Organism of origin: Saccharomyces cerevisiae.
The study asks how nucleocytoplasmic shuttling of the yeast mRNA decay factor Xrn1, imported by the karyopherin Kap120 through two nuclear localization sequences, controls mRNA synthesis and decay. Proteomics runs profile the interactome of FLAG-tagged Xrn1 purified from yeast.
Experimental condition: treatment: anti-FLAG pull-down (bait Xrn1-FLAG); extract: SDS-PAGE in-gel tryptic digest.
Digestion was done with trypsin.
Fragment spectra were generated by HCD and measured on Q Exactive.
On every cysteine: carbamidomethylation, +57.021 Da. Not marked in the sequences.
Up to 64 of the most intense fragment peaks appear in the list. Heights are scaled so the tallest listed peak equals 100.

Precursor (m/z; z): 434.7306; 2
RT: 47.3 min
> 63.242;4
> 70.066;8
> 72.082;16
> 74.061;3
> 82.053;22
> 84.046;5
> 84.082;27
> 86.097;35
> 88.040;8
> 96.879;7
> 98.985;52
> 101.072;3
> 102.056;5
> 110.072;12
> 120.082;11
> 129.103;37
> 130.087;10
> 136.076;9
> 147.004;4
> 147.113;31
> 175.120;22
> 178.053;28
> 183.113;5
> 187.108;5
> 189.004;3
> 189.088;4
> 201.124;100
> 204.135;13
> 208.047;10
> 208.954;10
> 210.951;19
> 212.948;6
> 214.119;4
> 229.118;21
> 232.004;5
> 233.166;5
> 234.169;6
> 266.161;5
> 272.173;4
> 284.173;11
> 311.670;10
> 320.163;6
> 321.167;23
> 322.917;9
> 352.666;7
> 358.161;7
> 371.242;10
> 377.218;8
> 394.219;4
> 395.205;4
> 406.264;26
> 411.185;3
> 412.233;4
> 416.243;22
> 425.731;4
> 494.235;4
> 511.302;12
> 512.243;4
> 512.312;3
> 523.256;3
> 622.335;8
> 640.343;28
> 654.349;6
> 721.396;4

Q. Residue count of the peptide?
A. Residue count: 7.

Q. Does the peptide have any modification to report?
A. None to report.

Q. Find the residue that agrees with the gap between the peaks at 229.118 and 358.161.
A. The match is glutamate (E): gap 129.043, residue mass 129.043.

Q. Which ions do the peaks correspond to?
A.
a2	201.124
y1-H2O	129.103
Imm-L/I	86.097
y1	147.113
y5	640.343
Imm-K-NH3	84.082
b2	229.118
Imm-V	72.082
Imm-H	110.072
y4	511.302
y2	284.173
y1-NH3	130.087
y5-H2O++	311.670
y6++	377.218
a1	88.040
y5-H2O	622.335
b3	358.161
y2-H2O	266.161
Imm-E	102.056
Imm-E-H2O	84.046
y3-H2O	394.219
EVQH internal	494.235
y3-NH3	395.205
y3	412.233
parent-H2O++	425.731
Imm-Q	101.072

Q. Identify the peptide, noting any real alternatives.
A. DLEVQHK, 0.99

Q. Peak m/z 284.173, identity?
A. What appears at m/z 284.173 is y2, namely the last 2 residues (HK), charge 1+.

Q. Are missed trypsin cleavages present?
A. There are none.